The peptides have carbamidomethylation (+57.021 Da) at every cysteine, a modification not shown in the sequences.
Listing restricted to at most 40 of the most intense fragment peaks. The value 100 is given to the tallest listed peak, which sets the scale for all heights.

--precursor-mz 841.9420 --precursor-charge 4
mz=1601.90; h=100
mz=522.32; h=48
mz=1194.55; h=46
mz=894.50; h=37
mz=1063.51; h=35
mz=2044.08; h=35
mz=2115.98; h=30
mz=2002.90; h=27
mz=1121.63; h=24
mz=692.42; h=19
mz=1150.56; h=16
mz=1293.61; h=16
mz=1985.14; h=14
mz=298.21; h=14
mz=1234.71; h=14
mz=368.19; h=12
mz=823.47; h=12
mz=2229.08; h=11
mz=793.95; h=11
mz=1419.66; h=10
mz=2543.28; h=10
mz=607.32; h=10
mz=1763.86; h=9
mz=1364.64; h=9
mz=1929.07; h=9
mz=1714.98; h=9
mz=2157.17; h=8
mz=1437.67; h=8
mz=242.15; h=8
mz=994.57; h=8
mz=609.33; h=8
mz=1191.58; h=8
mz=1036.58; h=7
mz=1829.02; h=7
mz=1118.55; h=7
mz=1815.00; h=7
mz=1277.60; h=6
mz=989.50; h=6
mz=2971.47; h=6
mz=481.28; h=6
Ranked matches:
#1 LQVEHPTT(fo)EMVSGVNLPAAQLQVAMGIPLHR	45%
#2 LQVEHPT(fo)TEMVSGVNLPAAQLQVAMGIPLHR	45%
#3 something unlisted	10%
Protein: Biotin carboxylase (SMACR_09567, A0A8S8ZG96)
Position in protein: 376-406
Precursor neutral mass: 3363.739 Da
Labelled peaks for the leading candidate: 242.15 b2, 368.19 internal-PAAQ, 481.28 internal-PAAQL, 522.32 y4, 607.32 b5, 609.33 internal-PAAQLQ, 692.42 y6, 823.47 y7, 894.50 y8, 1036.58 y20²⁺, 1063.51 b9, 1121.63 y10, 1194.55 b10, 1234.71 y11, 1293.61 b11, 1419.66 b13-H2O, 1437.67 b13, 1601.90 y15, 1714.98 y16, 1763.86 b16, 1829.02 y17

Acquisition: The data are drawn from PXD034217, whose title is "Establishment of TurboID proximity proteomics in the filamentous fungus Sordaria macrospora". The biological source of the sample is Sordaria macrospora. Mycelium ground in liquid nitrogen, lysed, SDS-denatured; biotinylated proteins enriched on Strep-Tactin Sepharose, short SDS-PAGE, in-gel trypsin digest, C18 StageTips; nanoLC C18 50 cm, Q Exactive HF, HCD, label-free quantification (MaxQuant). Conditions of this sample: material: mycelium; medium: Sordaria Westergaard's medium with 50 nM biotin and 40 mg/L arginine; time: 4 days growth; treatment: biotin boost 10 µM, 30 min; extract: biotin affinity purification (Strep-Tactin). The protease used was trypsin. The instrument used was Q Exactive HF. Processing: isotope clusters collapsed and converted to charge 1; other peaks left as measured.